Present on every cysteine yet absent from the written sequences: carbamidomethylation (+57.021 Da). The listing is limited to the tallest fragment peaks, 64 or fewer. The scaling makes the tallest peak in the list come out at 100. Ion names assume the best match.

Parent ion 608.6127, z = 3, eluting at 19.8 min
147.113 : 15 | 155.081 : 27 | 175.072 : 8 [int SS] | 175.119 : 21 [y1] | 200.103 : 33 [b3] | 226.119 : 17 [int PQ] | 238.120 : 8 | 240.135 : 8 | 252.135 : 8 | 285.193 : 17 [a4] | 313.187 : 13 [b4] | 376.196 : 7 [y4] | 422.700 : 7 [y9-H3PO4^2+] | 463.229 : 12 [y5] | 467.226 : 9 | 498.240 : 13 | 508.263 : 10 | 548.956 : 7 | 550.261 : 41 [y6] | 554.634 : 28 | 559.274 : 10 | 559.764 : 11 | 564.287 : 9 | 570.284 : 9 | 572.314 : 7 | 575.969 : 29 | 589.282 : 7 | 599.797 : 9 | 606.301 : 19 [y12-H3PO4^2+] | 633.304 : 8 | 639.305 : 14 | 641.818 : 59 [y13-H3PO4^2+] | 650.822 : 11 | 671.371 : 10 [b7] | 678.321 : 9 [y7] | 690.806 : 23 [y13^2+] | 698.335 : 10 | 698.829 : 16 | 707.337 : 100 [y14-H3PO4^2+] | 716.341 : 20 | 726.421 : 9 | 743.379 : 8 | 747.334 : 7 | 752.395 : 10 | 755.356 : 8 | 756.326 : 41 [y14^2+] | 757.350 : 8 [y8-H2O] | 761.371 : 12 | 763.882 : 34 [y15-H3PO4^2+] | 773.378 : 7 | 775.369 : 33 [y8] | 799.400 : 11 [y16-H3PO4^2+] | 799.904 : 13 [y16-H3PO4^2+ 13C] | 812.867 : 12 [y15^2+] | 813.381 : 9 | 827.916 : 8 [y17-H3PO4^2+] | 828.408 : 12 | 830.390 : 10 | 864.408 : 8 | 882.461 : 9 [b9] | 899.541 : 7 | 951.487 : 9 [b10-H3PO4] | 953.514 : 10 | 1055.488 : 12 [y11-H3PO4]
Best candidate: AGALMARPNS(+79.97)PQSSGSGR
Certainty: high
Calculated mass: 1822.8145 Da; Precursor error: +0.9 ppm; Neutral mass: 1822.816 Da

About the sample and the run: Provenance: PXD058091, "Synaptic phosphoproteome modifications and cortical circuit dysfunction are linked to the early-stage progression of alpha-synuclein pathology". The biological source of the sample is Mus musculus. Sample conditions: strain: C57; material: sensorimotor cortex homogenate; treatment: monomeric alpha-synuclein (control); time: 3 months post-injection; extract: phosphopeptide enrichment (PolyMAC). enzyme=trypsin. Measured on Orbitrap Fusion Lumos (HCD).